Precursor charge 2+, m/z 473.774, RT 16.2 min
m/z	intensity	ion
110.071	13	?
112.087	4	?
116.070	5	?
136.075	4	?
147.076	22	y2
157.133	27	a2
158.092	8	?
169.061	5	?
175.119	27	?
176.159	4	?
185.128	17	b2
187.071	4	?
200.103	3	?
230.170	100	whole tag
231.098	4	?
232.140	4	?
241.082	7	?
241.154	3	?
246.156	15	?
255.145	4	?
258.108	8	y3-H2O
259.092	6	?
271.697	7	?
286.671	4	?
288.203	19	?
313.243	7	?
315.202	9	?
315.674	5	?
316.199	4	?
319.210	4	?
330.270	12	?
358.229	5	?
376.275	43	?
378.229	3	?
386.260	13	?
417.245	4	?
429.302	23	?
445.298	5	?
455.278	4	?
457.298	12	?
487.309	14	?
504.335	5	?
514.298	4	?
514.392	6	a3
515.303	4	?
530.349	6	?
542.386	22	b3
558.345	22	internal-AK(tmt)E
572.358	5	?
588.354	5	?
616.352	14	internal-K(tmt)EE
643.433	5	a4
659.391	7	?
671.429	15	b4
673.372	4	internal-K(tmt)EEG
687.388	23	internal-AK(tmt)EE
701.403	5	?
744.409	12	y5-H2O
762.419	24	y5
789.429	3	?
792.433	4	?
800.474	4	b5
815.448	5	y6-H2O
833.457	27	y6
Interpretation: IAK(tmt)EEGA - fairly confident
PTMs: a TMT 6/10/11-plex tag on K3
Calculated mass: 945.5334 Da
Matched intensity: 50%
Bonds covered: 5 of 6
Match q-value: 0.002
Protein: Large ribosomal subunit protein uL3 (Rpl3, P27659)
Species: Mus musculus
Precursor neutral mass: 945.533 Da
Order not shown by the fragments: G6-A7

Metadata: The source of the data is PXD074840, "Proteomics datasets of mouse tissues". Sample source (organism): Mus musculus. Sample conditions: strain: C57BL/6N; sex: male and female mixed in TMT set. The protease here was trypsin. Mass spectrometer: Orbitrap Exploris 240. Fragmentation method: HCD.